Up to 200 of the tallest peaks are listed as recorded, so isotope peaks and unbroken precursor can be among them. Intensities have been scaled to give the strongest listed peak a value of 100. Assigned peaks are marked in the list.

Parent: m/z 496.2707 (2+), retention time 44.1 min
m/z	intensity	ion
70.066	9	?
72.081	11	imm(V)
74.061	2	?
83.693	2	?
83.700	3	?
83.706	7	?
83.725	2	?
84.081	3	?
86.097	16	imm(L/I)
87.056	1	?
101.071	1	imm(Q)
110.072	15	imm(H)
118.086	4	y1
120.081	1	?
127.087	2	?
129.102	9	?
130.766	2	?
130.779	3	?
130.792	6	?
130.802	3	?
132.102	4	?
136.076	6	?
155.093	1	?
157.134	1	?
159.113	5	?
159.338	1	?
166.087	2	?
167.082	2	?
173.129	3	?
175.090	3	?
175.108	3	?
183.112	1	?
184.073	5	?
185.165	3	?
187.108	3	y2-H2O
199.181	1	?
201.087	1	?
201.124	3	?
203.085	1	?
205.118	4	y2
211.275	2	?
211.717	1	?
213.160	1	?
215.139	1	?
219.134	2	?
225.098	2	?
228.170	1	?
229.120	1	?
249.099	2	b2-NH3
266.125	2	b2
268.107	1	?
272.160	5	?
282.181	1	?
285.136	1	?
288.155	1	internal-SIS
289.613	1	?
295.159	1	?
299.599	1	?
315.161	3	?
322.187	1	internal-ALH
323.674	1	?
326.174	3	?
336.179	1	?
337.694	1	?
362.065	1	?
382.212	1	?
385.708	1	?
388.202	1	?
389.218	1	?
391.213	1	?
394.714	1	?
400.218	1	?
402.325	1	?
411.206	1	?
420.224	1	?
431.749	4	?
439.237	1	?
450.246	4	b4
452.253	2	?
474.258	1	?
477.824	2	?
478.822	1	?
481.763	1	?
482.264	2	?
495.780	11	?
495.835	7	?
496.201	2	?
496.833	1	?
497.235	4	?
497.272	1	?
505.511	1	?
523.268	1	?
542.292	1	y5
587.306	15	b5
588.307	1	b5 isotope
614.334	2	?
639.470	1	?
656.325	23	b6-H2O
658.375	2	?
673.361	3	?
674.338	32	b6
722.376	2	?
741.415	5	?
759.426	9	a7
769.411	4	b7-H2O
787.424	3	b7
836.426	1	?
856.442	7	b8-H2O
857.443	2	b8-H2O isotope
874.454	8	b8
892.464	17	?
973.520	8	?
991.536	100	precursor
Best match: HQALHSISV [0.99]
Modifications: none | Calculated monoisotopic mass: 990.5247 Da | Error: +2.2 ppm | Intensity explained: 55% | Bonds covered: 6 of 8 | From protein: WASH complex subunit 4 (WASHC4, Q2M389) | Taxon: Homo sapiens | Precursor neutral mass: 990.527 Da

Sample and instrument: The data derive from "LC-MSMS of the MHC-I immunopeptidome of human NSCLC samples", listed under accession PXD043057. Derived from Homo sapiens. The sample: material: lung tumor tissue; clinical group: non-small cell lung carcinoma; extract: MHC class I immunoprecipitation (W6/32), eluted peptides. Take into account that no protease digestion was applied to these peptides. Spectra were acquired on orbitrap.